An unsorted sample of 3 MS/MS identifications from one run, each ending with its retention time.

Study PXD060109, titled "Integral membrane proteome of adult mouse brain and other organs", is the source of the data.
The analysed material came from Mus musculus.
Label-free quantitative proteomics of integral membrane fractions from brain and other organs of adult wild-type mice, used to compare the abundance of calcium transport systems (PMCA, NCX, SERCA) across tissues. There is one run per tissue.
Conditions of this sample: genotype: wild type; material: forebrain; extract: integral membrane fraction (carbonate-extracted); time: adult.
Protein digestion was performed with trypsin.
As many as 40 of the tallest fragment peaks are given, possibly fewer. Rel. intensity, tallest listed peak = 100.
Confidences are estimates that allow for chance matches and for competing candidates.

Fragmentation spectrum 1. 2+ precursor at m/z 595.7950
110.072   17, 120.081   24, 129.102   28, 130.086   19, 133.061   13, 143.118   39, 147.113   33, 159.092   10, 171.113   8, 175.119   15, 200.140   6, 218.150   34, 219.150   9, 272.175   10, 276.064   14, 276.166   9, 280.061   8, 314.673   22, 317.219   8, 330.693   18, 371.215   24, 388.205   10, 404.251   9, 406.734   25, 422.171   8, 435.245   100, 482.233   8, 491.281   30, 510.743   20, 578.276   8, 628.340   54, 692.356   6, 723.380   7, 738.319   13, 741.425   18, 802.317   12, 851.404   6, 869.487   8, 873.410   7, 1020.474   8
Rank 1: GLC[+47.9847]GAIHSSVAK - 90%
Ions assigned:
110.07 immonium H
129.10 y1-H2O
130.09 y1-NH3
143.12 a2
147.11 y1
171.11 b2
200.14 y2-H2O
218.15 y2
280.06 int(C[+47.9847]GA)
314.67 y6²⁺
317.22 y3
371.22 y7²⁺
404.25 y4
406.73 y8²⁺
435.25 y9²⁺
491.28 y5
510.74 y10²⁺
628.34 y6
741.43 y7
869.49 y9
1020.47 y10
RT: 57.2 min

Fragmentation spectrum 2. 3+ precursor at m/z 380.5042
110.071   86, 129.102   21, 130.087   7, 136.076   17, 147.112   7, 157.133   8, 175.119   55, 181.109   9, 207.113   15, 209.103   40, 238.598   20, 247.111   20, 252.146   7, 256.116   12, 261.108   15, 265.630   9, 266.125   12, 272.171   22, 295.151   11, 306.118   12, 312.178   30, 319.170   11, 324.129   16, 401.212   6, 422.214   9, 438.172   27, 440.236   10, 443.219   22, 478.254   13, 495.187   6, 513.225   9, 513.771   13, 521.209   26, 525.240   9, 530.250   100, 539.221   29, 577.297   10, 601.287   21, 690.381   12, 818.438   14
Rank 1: HAN[+0.9840]NTASMHR - 95% or HANN[+0.9840]TASMHR - 5%
Ions assigned (best match):
110.07 immonium H
175.12 y1
181.11 a2
209.10 b2
261.11 b5-H2O²⁺
265.63 y4²⁺
295.15 y2-NH3
306.12 b3-H2O
312.18 y2
324.13 b3
438.17 b4
443.22 y3
513.23 y4-NH3
521.21 b5-H2O
530.25 y4
539.22 b5
601.29 y5
RT: 13.3 min

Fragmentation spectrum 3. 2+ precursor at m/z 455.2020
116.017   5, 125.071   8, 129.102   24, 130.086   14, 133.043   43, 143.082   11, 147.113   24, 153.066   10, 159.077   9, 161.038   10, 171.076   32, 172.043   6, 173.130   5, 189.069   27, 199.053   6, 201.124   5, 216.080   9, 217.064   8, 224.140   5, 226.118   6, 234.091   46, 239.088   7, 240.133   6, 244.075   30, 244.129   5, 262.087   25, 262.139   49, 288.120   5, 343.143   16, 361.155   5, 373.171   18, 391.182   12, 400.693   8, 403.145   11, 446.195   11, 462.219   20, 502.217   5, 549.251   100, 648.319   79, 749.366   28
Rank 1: C[+57.0215]TVSAEDK - 99%
Ions assigned:
129.10 y1-H2O
130.09 y1-NH3
133.04 a1
147.11 y1
159.08 int(SA)
173.13 int(TV-CO)
201.12 int(TV)
234.09 a2
244.08 b2-H2O
244.13 y2-H2O
262.09 b2
262.14 y2
288.12 int(SAE)
343.14 b3-H2O
361.16 b3
373.17 y3-H2O
391.18 y3
403.15 int(SAED)
446.20 prec-H2O²⁺
462.22 y4
549.25 y5
648.32 y6
749.37 y7
RT: 153.2 min